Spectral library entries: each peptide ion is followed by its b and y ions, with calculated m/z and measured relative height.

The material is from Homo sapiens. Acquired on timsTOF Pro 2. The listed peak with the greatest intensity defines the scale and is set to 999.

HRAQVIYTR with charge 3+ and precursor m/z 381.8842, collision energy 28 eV
247.135 495 b4^2
276.167 216 y2
294.167 369 b2
365.204 261 b3
439.230 999 y3
493.263 454 b4
503.793 112 y8^2
552.314 729 y4
592.331 243 b5
651.382 171 y5
705.415 211 b6
779.441 149 y6

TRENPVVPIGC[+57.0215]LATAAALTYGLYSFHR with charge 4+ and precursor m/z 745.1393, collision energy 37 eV
349.185 999 b6^2
501.242 500 b4
546.278 161 y4
598.294 790 b5
697.363 338 b6
796.431 774 b7
1042.510 354 y8
1141.094 806 y21^2
1256.642 177 y10
1398.716 725 y12

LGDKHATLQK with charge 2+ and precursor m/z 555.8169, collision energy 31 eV
286.140 266 b3
489.303 392 y4
551.294 341 b5
560.340 266 y5
622.331 139 b6
697.399 999 y6
836.462 480 b8
964.521 126 b9
997.543 253 y9

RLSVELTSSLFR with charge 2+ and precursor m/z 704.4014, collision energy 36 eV
322.187 596 y2
522.303 161 y4
585.336 612 b5
698.420 644 b6
823.467 935 y7
973.531 483 b9
1051.578 999 y9
1086.615 612 b10
1138.610 483 y10
1233.684 419 b11
1251.694 370 y11

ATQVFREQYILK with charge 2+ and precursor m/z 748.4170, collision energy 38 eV
373.281 999 y3
536.344 229 y4
664.403 229 y5
793.445 853 y6
960.490 583 b8
1123.553 229 b9
1236.637 520 b10

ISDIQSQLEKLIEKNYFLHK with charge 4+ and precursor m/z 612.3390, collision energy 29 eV
284.172 118 y2
316.150 282 b3
411.219 611 y6^2
475.266 129 y7^2
544.324 270 y4
628.348 999 b11^2
644.325 235 b6
707.388 129 y5
837.983 118 y13^2
902.012 635 y14^2
949.525 423 y7
1009.557 306 y16^2
1078.568 529 y8
1191.652 118 y9
1304.736 470 y10

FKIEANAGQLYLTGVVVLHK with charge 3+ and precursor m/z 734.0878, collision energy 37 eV
284.172 412 y2
347.734 340 y6^2
389.255 124 b3
397.256 268 y3
416.222 618 b8^2
480.251 247 b9^2
483.311 103 y9^2
496.324 433 y4
536.793 227 b10^2
589.334 103 b5
595.393 453 y5
618.325 144 b11^2
621.384 402 y11^2
694.461 546 y6
703.377 371 b6
725.390 536 b13^2
751.482 103 y7
774.414 536 b7
803.435 278 b15^2
806.464 577 y15^2
831.436 144 b8
841.983 299 y16^2
852.530 999 y8
959.495 515 b9
965.614 258 y9
1072.579 113 b10
1128.678 103 y10
1426.842 103 y13

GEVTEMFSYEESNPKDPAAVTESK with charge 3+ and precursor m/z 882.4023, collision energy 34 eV
286.140 209 b3
363.187 171 y3
387.187 306 b4
401.719 365 y8^2
516.230 634 b5
563.304 492 y5
571.806 97 y11^2
628.828 388 y12^2
634.341 186 y6
647.271 216 b6
672.344 97 y13^2
736.865 447 y14^2
794.339 515 b7
801.386 201 y15^2
802.430 104 y8
881.371 224 b8
882.918 224 y16^2
926.434 999 y17^2
999.968 969 y18^2
1065.488 462 y19^2
1130.010 350 y20^2
1142.605 171 y11
1180.534 283 y21^2
1230.068 567 y22^2
1256.648 179 y12
1389.552 82 b12

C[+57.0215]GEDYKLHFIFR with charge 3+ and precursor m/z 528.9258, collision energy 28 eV
322.187 126 y2
347.102 368 b3
360.203 655 y5^2
416.745 299 y6^2
435.271 804 y3
462.129 735 b4
480.793 287 y7^2
502.219 230 b8^2
562.324 999 y8^2
582.340 964 y4
619.838 999 y9^2
625.192 276 b5
684.359 402 y10^2
712.870 666 y11^2
719.399 448 y5
832.483 126 y6
866.371 505 b7
1003.430 115 b8
1123.641 333 y8
1150.499 539 b9
1238.668 115 y9

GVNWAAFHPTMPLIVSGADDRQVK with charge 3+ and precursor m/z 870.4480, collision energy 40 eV
265.674 858 y4^2
271.140 630 b3
374.240 250 y3
444.730 793 y8^2
457.219 434 b4
488.246 358 y9^2
528.257 456 b5
530.341 815 y4
537.781 815 y10^2
541.264 934 b10^2
594.323 489 y11^2
599.294 521 b6
606.785 793 b11^2
645.368 271 y5
655.311 717 b12^2
699.391 423 y13^2
711.853 271 b13^2
746.362 261 b7
764.911 847 y14^2
831.432 999 y7
863.961 271 y16^2
883.421 348 b8
888.453 739 y8
932.491 695 y17^2
975.485 586 y9
980.474 239 b9
1006.025 717 y18^2
1041.544 413 y19^2
1074.554 434 y10
1077.062 565 y20^2
1081.521 109 b10
1170.102 293 y21^2
1187.638 250 y11
1212.562 402 b11
1397.775 250 y13
1422.699 315 b13
1535.783 261 b14

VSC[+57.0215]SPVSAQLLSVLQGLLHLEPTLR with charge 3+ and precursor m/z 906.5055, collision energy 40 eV
347.138 218 b3
389.251 376 y3
434.170 435 b4
486.303 495 y4
531.223 356 b5
574.843 425 y10^2
615.346 415 y5
630.292 257 b6
728.430 514 y6
744.948 415 y13^2
845.007 99 y15^2
865.489 99 y7
901.549 425 y16^2
965.578 534 y17^2
978.573 99 y8
1001.096 999 y18^2
1029.503 228 b10
1044.612 702 y19^2
1094.147 514 y20^2
1142.673 277 y21^2
1186.189 99 y22^2